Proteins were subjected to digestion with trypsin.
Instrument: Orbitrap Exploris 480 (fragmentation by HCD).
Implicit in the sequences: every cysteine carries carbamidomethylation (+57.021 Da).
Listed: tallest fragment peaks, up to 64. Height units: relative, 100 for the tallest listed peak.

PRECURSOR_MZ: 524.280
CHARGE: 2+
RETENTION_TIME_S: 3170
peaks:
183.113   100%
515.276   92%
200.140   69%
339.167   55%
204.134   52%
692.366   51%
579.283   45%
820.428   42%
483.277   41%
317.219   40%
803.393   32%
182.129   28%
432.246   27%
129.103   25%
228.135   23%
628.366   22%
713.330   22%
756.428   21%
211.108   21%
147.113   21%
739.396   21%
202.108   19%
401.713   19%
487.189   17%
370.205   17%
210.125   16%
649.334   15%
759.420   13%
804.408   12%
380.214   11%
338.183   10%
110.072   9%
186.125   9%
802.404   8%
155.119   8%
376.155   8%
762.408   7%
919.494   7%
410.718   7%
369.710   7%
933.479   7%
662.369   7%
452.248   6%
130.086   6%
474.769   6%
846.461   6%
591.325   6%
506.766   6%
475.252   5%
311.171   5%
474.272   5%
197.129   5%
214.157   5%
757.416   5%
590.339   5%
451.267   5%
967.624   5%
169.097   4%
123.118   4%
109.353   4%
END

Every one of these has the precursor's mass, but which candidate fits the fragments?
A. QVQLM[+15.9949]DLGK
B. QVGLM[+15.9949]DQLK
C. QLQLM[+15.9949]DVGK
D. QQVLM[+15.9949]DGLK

Pick A, QVQLM[+15.9949]DLGK. Number of matched b and y ions: 10 for A, 5 for B, 4 for C and 6 for D.

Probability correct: 0.99
Ions assigned: 129.103 (y1-18), 130.086 (y1-17), 147.113 (y1), 186.125 (y2-18), 200.140 (a2), 204.134 (y2), 210.125 (b2-18), 211.108 (b2-17), 228.135 (b2), 317.219 (y3), 338.183 (b3-18), 339.167 (b3-17), 376.155 (int. LM[+15.9949]D), 401.713 (y7-18(2+)), 410.718 (y7(2+)), 432.246 (y4), 451.267 (b4-18), 452.248 (b4-17), 515.276 (p-18(2+)), 579.283 (y5), 628.366 (y6-64), 692.366 (y6), 713.330 (b6-18), 756.428 (y7-64), 803.393 (y7-17), 820.428 (y7), 919.494 (y8)